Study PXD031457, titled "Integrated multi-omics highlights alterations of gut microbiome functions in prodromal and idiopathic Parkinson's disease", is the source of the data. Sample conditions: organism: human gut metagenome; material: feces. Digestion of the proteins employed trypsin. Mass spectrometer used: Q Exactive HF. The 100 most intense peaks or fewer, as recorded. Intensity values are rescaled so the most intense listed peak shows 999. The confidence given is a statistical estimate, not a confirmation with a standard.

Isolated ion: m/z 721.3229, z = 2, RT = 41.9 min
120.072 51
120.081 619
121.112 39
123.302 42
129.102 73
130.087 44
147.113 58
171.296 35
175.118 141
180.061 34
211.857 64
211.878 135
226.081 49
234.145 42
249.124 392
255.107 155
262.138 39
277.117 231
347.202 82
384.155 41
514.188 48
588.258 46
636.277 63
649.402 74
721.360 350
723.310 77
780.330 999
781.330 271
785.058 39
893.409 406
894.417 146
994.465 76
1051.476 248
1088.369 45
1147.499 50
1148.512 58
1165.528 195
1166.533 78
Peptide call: FENGTIGSC(+57.02)EATR
Probability: 0.99
Theoretical neutral mass: 1440.6303 Da; Precursor error: +0.6 ppm; Explained intensity: 73%; Backbone bonds with an ion: 9 of 12; Order not fixed by the main ion series: F1-E2, C9-E10, A11-T12
Peak assignments: 120.081 -> imm F | 175.118 -> y1 | 249.124 -> a2 | 277.117 -> b2 | 347.202 -> y3 | 636.277 -> y5 | 723.310 -> y6 | 780.330 -> y7 | 781.330 -> y7 iso1 | 893.409 -> y8 | 894.417 -> y8 iso1 | 994.465 -> y9 | 1051.476 -> y10 | 1147.499 -> y11-H2O | 1148.512 -> y11-NH3 | 1165.528 -> y11 | 1166.533 -> y11 iso1